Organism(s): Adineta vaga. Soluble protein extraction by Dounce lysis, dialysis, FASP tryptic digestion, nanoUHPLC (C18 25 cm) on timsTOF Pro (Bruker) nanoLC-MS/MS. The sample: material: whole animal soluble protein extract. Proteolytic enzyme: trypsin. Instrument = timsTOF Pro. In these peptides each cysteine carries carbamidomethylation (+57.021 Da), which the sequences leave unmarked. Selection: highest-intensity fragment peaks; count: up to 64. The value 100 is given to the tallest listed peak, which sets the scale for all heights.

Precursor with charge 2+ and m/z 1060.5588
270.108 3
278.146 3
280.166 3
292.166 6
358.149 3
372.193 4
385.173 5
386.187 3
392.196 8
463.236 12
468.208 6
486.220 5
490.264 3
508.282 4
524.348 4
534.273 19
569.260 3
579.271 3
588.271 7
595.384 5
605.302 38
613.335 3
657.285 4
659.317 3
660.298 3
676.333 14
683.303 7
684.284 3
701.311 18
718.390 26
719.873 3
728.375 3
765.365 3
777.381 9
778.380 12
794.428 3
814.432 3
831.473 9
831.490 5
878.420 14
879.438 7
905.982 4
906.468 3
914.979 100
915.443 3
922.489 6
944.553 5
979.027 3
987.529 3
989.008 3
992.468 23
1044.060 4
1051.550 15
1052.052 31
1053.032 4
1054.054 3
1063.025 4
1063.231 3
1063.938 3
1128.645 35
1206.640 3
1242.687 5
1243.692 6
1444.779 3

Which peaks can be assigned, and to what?
y3 = 392.20; y4 = 463.24; y5 = 534.27; y7 = 718.39; y8 = 831.47; y9 = 944.55; y11 = 1128.65; y12 = 1242.69; y14 = 1444.78; y18 2+ = 914.98; y19 2+ = 979.03; b2 = 292.17; b4 = 490.26; b5 = 605.30; b6 = 676.33; b7 = 777.38; b8 = 878.42; b9 = 992.47; y12-NH3 2+ = 613.34; y18-H2O 2+ = 905.98; y18-NH3 2+ = 906.47; b3-NH3 = 372.19; b5-NH3 = 588.27; parent-H2O 2+ = 1051.55; parent-NH3 2+ = 1052.05; internal PTDA = 385.17; internal PTDAT = 486.22; internal PSLIL = 524.35; internal PSLILA = 595.38; y12 isotope = 1243.69

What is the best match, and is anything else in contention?
YKPTDATTNPSLILAAANMK (confident)